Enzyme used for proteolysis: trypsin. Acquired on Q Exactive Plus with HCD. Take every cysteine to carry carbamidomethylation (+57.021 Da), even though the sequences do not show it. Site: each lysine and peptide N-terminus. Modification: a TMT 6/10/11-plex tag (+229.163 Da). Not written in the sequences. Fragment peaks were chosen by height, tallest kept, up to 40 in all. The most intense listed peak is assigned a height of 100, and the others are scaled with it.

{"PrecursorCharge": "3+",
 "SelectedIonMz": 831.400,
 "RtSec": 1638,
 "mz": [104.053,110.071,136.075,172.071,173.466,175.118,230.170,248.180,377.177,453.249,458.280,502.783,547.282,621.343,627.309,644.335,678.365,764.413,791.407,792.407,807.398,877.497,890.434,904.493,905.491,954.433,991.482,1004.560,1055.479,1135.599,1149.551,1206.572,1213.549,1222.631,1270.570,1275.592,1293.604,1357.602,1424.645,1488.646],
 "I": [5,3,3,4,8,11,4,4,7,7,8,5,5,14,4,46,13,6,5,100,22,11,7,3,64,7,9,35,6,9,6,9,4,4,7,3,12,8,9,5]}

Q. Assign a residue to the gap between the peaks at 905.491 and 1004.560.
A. They sit 99.069 apart, and that matches valine (V) (residue mass 99.068).

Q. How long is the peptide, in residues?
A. It has 21 residues.

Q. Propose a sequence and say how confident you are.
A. DLYGNIVMSGGTTM[Oxidation]YPGLSDR - 0.99

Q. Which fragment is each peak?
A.
y1: 175.118
y3: 377.177
y5: 547.282
y6: 644.335
y7: 807.398
y8: 954.433
y9: 1055.479
y11: 1213.549
y12: 1270.570
y13: 1357.602
y14: 1488.646
b2: 458.280
b3: 621.343
b4: 678.365
b5: 792.407
b6: 905.491
b7: 1004.560
b8: 1135.599
b9: 1222.631
y6-17: 627.309
y8-64: 890.434
y9-64: 991.482
y11-64: 1149.551
y12-64: 1206.572
y13-64: 1293.604
y14-64: 1424.645
a5: 764.413
a6: 877.497
int(GN): 172.071
imm. M: 104.053
imm. Y: 136.075
intact tag: 230.170

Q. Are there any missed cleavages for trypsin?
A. None were missed.